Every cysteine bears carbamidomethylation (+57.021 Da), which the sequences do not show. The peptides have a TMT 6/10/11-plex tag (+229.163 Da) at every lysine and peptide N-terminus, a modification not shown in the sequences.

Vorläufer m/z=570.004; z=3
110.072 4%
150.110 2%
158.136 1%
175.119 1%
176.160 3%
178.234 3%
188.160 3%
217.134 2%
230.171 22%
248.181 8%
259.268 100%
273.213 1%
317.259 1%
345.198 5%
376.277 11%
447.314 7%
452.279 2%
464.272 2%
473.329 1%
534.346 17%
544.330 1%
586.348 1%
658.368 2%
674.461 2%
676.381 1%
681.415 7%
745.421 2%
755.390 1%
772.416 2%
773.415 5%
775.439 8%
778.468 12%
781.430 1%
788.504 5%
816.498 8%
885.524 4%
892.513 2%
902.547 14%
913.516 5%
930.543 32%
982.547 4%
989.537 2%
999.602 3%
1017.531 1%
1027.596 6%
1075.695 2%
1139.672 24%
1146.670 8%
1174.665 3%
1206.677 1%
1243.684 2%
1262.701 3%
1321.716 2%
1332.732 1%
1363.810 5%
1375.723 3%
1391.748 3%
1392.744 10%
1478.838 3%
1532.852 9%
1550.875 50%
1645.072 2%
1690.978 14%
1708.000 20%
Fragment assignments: y1 +K 376.28; y2 +A 447.31; y3 +S 534.35; y4 +F 681.42; y5 +P 778.47; y6 +N 892.51; y8 +KN 1363.81; b1 +D 345.20; b3 +KN 816.50; b4 +N 930.54; b5 +P 1027.60; b6 +F 1174.67; b8 +SA 1332.73; b4-NH3 913.52; b7-H2O 1243.68; a2 674.46; a3 788.50; a4 902.55; a5 999.60; a6 1146.67; precursor 1708.00; internal-KNN 586.35; intact tag 230.17
Candidate: DKNNPFSAK (secure, 99%)
Mods: only the fixed ones
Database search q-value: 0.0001
From protein: Penicillin-binding protein 3 (pbpC, P42971)
Residues: 393-401
Taxon: Bacillus subtilis
Residues whose order the peaks leave open: K2-N3

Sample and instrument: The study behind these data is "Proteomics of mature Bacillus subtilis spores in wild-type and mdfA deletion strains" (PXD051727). This one is from Bacillus subtilis PY79. Sample conditions: strain: PY79; material: mature spores; extract: high pH reversed-phase peptide fraction; fraction: 6. The protease here was trypsin. The mass spectrometer was Orbitrap Fusion.